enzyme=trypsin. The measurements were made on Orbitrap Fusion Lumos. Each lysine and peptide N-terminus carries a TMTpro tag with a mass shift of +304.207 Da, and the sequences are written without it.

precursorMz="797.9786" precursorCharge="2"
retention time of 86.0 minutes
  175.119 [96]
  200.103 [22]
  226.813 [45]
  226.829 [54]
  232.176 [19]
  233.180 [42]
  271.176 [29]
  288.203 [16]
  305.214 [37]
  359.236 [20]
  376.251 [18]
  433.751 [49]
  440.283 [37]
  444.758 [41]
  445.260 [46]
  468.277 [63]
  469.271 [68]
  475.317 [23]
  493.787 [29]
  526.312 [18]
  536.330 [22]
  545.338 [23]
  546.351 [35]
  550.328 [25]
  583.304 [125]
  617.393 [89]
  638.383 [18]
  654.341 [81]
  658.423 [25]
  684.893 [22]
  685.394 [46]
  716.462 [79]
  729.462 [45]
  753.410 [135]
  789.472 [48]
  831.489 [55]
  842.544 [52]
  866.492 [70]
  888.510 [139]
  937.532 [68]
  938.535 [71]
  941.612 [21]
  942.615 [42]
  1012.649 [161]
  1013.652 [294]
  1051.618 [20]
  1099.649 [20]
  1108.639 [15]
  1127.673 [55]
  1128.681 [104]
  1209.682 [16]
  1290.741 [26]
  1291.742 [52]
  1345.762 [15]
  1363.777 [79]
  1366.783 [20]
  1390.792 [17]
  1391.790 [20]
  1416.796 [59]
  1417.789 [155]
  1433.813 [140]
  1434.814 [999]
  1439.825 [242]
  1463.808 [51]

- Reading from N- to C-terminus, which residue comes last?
  Residue: arginine (R).

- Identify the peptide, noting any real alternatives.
  - YDAVIALGTVIR	99%

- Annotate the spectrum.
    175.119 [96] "y1"
  200.103 [22] "unknown"
  226.813 [45] "unknown"
  226.829 [54] "unknown"
  232.176 [19] "unknown"
  233.180 [42] "unknown"
  271.176 [29] "y2-17"
  288.203 [16] "y2"
  305.214 [37] "tag ion"
  359.236 [20] "unknown"
  376.251 [18] "unknown"
  433.751 [49] "unknown"
  440.283 [37] "a1"
  444.758 [41] "unknown"
  445.260 [46] "unknown"
  468.277 [63] "b1"
  469.271 [68] "unknown"
  475.317 [23] "unknown"
  493.787 [29] "unknown"
  526.312 [18] "unknown"
  536.330 [22] "unknown"
  545.338 [23] "y5"
  546.351 [35] "unknown"
  550.328 [25] "unknown"
  583.304 [125] "b2"
  617.393 [89] "unknown"
  638.383 [18] "unknown"
  654.341 [81] "b3"
  658.423 [25] "y6"
  684.893 [22] "unknown"
  685.394 [46] "unknown"
  716.462 [79] "unknown"
  729.462 [45] "y7"
  753.410 [135] "b4"
  789.472 [48] "unknown"
  831.489 [55] "unknown"
  842.544 [52] "y8"
  866.492 [70] "b5"
  888.510 [139] "unknown"
  937.532 [68] "b6"
  938.535 [71] "b6+i"
  941.612 [21] "y9"
  942.615 [42] "unknown"
  1012.649 [161] "y10"
  1013.652 [294] "unknown"
  1051.618 [20] "unknown"
  1099.649 [20] "unknown"
  1108.639 [15] "unknown"
  1127.673 [55] "y11"
  1128.681 [104] "unknown"
  1209.682 [16] "unknown"
  1290.741 [26] "unknown"
  1291.742 [52] "unknown"
  1345.762 [15] "unknown"
  1363.777 [79] "unknown"
  1366.783 [20] "unknown"
  1390.792 [17] "unknown"
  1391.790 [20] "unknown"
  1416.796 [59] "unknown"
  1417.789 [155] "unknown"
  1433.813 [140] "unknown"
  1434.814 [999] "unknown"
  1439.825 [242] "unknown"
  1463.808 [51] "unknown"

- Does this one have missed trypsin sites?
  It has none.